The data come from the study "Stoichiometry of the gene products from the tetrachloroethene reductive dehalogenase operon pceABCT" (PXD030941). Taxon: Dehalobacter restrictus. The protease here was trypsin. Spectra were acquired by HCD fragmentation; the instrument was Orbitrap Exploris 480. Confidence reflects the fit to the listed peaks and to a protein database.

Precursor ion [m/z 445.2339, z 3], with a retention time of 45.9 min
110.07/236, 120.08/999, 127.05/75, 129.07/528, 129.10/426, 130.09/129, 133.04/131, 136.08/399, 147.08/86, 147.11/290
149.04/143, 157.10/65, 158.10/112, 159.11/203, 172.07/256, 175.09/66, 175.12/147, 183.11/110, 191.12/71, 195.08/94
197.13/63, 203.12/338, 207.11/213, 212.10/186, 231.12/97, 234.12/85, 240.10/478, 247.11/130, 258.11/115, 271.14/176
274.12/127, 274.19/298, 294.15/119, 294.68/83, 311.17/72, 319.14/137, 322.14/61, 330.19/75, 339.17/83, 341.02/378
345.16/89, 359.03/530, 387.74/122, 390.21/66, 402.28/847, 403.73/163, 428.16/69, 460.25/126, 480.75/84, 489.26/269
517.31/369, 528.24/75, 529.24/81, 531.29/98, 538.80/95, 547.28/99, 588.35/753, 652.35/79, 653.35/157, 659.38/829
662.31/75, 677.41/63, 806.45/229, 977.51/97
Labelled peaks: 120.08 (immonium F), 129.10 (y1-H2O), 130.09 (y1-NH3), 147.11 (y1), 157.10 (internal VG), 172.07 (internal GN), 240.10 (b2-H2O), 258.11 (b2), 271.14 (internal VGN), 294.68 (y5²⁺), 319.14 (internal GNF), 330.19 (y6²⁺), 339.17 (b3-H2O), 402.28 (y3), 403.73 (y7²⁺), 480.75 (y9-NH3²⁺), 489.26 (y9²⁺), 517.31 (y4), 528.24 (b5), 538.80 (y10²⁺), 588.35 (y5), 659.38 (y6), 806.45 (y7), 977.51 (y9)
Proposed sequence: EQVGNFAADVRK [almost certain]
PTMs: none | Elemental formula: C57H92N18O19 | Precursor error: +0.9 ppm | Backbone bonds with an ion: 8 of 11 | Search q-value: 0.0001 | Protein match: Large ribosomal subunit protein uL6 (rplF, A0A857DG94) | Residues: 139-150 | Taxon: Dehalobacter restrictus | Observed mass: 1332.680 Da